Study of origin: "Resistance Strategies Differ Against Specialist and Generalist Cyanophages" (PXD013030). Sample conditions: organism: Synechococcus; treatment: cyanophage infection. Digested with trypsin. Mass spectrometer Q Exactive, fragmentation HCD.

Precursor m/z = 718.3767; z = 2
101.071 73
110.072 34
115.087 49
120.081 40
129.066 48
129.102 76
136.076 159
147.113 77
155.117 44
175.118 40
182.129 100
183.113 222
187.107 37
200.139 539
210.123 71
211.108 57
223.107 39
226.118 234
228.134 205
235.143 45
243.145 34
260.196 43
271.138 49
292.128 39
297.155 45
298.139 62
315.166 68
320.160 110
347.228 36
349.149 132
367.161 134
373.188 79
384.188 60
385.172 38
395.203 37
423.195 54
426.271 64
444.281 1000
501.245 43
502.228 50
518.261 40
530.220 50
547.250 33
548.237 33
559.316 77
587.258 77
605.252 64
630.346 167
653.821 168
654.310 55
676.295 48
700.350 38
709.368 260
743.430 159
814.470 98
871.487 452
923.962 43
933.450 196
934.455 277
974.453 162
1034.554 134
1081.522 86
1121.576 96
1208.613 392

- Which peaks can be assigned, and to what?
  - 101.071: a1
- 129.066: internal GA
- 129.102: y1-H2O
- 136.076: immonium Y
- 147.113: y1
- 187.107: internal VS
- 200.139: a2
- 210.123: b2-H2O
- 211.108: b2-NH3
- 228.134: b2
- 260.196: y2
- 292.128: internal YGA
- 297.155: b3-H2O
- 298.139: b3-NH3
- 315.166: b3
- 347.228: y3
- 384.188: b4-H2O
- 385.172: b4-NH3
- 426.271: y4-H2O
- 444.281: y4
- 547.250: b5-H2O
- 548.237: b5-NH3
- 605.252: b6-NH3
- 630.346: y6
- 676.295: b7-NH3
- 709.368: prec-H2O++
- 743.430: y7
- 814.470: y8
- 871.487: y9
- 974.453: b10-H2O
- 1034.554: y10
- 1121.576: y11
- 1208.613: y12

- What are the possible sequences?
  QVSSYGALADPSLK
Probability: 0.99
Next best: none

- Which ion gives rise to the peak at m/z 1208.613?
  What appears at m/z 1208.613 is y12, namely the last 12 residues (SSYGALADPSLK), charge 1+.

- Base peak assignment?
  m/z 444.281 is labelled y4, which refers to the last 4 residues (PSLK), charge 1+.